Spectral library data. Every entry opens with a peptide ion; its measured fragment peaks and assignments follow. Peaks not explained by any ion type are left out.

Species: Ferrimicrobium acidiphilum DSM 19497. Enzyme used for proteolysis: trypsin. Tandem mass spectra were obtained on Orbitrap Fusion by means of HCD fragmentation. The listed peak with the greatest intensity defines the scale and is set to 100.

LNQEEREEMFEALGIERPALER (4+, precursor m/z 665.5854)
211.107 5 b2-NH3
228.134 10 b2
514.735 5 b8^2
520.796 31 y9^2
577.340 21 y10^2
612.858 35 y11^2
661.329 4 prec-NH3^4
661.583 6 prec-NH3^4 M+1
668.371 4 y12-H2O^2
677.379 32 y12^2
682.690 4 y17^3
725.700 14 y18^3
750.912 35 y13^2
768.716 28 y19^3
811.402 60 y20^3
811.737 100 y20^3 M+1
816.434 17 y14^2
849.415 42 y21^3
1011.440 5 b8-NH3
1028.466 10 b8
1142.487 7 b9-NH3
1159.510 7 b9
Assignment confidence: near certain

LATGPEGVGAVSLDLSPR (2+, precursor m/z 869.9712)
272.171 7 y2
359.205 8 y3
385.171 3 internal-TGPE
472.288 10 y4
551.283 4 b6-H2O
569.297 3 b6
587.315 8 y5
608.304 4 b7-H2O
626.314 3 b7
689.870 3 y14-H2O^2
697.385 4 a8
698.877 31 y14^2
700.396 6 y6
707.373 15 b8-H2O
725.386 11 b8
727.388 18 y15^2
768.905 8 y16-H2O^2
777.913 29 y16^2
782.403 3 b9
787.432 28 y7
813.429 5 y17^2
835.430 4 b10-H2O
853.446 4 b10
860.968 25 prec-H2O^2
886.500 24 y8
934.495 4 b11-H2O
952.514 5 b11
957.539 13 y9
1014.559 100 y10
1113.628 15 y11
1170.648 30 y12
1299.695 5 y13
1396.743 18 y14
1453.767 11 y15
Assignment confidence: near certain

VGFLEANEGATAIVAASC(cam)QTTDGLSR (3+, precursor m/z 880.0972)
262.150 26 y2
304.165 8 b3
432.256 27 y4
519.237 7 y9^2
547.284 18 y5
562.755 8 y10^2
633.792 7 y12^2
648.331 27 y6
683.323 7 y13^2
731.374 7 b7
749.378 42 y7
859.422 7 y8-H2O
860.414 15 b8
877.437 35 y8
988.473 12 b10
1037.467 57 y9
1089.516 12 b11
1106.487 10 y10-H2O
1124.499 100 y10
1142.546 28 b12-H2O
1160.557 54 b12
1177.522 9 y11-H2O
1195.535 72 y11
1248.565 12 y12-H2O
1256.624 10 b13-NH3
1266.573 68 y12
1273.640 46 b13
1365.639 28 y13
1372.715 10 b14
Assignment confidence: near certain